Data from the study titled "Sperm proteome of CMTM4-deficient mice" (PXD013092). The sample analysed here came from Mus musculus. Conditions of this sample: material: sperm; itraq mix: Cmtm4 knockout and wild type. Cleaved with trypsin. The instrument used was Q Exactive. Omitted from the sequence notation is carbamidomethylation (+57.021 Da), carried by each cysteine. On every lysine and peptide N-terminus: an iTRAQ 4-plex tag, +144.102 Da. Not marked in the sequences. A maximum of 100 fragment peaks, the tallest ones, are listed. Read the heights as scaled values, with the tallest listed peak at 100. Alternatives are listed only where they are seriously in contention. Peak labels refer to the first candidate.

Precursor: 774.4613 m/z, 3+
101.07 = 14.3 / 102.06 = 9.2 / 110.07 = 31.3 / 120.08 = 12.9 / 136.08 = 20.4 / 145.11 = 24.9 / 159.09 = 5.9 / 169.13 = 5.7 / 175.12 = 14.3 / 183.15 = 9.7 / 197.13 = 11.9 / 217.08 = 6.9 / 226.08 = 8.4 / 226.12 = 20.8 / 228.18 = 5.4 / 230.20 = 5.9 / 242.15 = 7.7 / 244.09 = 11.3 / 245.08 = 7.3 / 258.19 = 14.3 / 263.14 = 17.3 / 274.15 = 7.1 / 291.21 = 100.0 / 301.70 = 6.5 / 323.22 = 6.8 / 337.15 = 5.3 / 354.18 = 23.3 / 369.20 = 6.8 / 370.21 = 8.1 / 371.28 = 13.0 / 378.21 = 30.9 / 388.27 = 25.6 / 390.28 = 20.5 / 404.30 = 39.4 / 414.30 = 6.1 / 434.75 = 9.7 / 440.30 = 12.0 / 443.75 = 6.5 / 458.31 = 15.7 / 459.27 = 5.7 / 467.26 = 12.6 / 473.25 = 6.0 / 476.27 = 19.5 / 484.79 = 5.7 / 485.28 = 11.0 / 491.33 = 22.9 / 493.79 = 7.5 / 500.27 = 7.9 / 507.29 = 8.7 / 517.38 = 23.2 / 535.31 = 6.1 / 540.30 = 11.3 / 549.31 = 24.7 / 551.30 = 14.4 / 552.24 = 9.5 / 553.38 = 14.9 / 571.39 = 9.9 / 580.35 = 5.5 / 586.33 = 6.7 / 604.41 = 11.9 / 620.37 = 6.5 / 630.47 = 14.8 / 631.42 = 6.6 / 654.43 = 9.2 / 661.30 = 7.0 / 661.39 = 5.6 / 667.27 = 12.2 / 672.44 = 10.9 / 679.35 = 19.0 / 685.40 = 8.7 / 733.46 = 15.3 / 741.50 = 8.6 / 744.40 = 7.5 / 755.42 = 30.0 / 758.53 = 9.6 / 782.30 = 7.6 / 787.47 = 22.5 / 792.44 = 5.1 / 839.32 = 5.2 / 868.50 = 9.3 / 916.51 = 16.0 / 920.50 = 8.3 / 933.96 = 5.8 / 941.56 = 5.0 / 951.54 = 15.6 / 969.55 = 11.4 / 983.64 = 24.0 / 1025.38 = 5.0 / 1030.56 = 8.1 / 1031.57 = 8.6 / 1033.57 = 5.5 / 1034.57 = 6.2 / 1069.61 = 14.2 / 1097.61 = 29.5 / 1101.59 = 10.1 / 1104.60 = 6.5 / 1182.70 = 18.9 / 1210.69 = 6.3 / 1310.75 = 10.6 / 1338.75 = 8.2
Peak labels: 291.21 = y1, 404.30 = y2, 517.38 = y3, 630.47 = y4, 758.53 = y5, 983.64 = y7, 258.19 = b1, 414.30 = b2, 755.42 = b5, 378.21 = b5(2+), 868.50 = b6, 434.75 = b6(2+), 969.55 = b7, 485.28 = b7(2+), 1097.61 = b8, 549.31 = b8(2+), 1210.69 = b9, 1338.75 = b10, 741.50 = y5-17, 951.54 = b7-18, 476.27 = b7-18(2+), 540.30 = b8-18(2+), 230.20 = a1, 941.56 = a7, 1069.61 = a8, 1182.70 = a9, 1310.75 = a10, 354.18 = int QPQ, 467.26 = int QIQP, 580.35 = int PQQLL, 101.07 = immonium Q, 102.06 = immonium E, 145.11 = tag ion
Sequences that fit:
1) LRPEDITQIQPQQLLLK | 99%
Mods: only the fixed ones | Chemical formula: C99[13C]6H181N27[15N]2O29 | Monoisotopic mass: 2320.3722 Da | Intensity explained: 46% | Bond coverage: 13 of 16 | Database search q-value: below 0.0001 | Organism: Mus musculus | Order not shown by the fragments: P3-D5, P11-Q12